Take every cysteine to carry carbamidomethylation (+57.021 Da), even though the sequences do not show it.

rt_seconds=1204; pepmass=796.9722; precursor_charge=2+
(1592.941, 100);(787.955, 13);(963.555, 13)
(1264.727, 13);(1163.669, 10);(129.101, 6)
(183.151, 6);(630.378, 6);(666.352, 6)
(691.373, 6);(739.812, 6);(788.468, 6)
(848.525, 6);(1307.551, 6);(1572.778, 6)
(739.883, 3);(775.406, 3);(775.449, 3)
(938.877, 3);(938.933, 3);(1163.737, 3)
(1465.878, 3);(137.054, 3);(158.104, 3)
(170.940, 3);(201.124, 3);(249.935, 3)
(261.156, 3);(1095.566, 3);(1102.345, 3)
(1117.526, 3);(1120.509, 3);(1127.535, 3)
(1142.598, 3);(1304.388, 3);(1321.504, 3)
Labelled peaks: precursor-18(2+) = 787.955 | y8 = 963.555 | y11 = 1264.727 | y10 = 1163.669 | b6 = 630.378 | y7 = 848.525
Peptide call: KTVTSLDVVYALKR
Posterior probability: 0.90
Molecular formula: C72H125N19O21
Theoretical neutral mass: 1591.9297 Da
Mass error: +0.1 ppm
Intensity explained: 22%
Backbone bonds with an ion: 4 of 13
Neutral mass: 1591.930 Da
Residues whose order the peaks leave open: K1-V3, S5-L6, V8-R14

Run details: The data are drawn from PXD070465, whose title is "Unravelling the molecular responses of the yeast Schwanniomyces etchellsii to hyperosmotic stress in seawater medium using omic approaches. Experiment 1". The protease used was trypsin. Measured on TripleTOF 6600+.